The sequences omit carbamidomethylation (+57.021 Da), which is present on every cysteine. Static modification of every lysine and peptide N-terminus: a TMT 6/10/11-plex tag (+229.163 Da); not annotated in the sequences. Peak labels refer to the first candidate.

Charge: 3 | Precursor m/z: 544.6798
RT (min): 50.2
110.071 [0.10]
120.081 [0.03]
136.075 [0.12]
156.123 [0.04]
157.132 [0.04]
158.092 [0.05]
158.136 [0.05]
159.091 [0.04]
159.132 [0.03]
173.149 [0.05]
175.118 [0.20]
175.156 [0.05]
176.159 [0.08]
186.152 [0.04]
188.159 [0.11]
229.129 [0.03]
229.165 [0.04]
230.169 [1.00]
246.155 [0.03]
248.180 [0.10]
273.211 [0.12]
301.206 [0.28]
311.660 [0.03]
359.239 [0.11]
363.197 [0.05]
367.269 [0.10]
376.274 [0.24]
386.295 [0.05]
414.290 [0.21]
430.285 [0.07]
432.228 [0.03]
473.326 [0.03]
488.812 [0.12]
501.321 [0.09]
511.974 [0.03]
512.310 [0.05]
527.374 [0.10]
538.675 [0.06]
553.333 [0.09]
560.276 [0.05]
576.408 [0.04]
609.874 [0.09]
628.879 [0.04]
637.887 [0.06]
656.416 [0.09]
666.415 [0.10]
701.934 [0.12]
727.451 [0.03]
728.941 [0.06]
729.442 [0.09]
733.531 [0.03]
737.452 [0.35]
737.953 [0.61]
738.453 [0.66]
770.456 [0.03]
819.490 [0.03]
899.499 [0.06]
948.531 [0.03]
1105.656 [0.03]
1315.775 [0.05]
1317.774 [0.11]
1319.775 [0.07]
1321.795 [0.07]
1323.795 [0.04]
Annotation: 230.169 = cleaved tag; 273.211 = a1; 301.206 = b1; 367.269 = y2++; 376.274 = y1; 386.295 = a2; 414.290 = b2; 488.812 = y4++; 527.374 = b3; 538.675 = prec-H2O+++; 553.333 = y5++; 609.874 = y6++; 628.879 = b7++; 656.416 = b4; 666.415 = y7++; 733.531 = y2; 770.456 = b5; 899.499 = b6; 1105.656 = y5
Peptide matches:
#1 ALLENEKK	0.99
PTMs: only the fixed ones | Elemental formula: C65[13C]12H133N14[15N]3O20 | Calculated monoisotopic mass: 1631.0226 Da | Error: -3.1 ppm | Explained intensity: 40% | Backbone bonds with an ion: 7 of 7 | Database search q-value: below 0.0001 | Protein match: Moesin (Msn, P26041) | Position in protein: 321-328 | Residues the ladder does not order: none

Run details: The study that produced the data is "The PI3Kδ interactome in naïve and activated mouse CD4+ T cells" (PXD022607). This one is from Mus musculus. Recorded for this sample: material: CD4+ T cell blasts; extract: streptavidin affinity purification; mixed: p110δ-AviTag vs control pull-down, unstimulated vs TCR-stimulated. Digestion protease: trypsin. Acquired on Q Exactive Plus with HCD.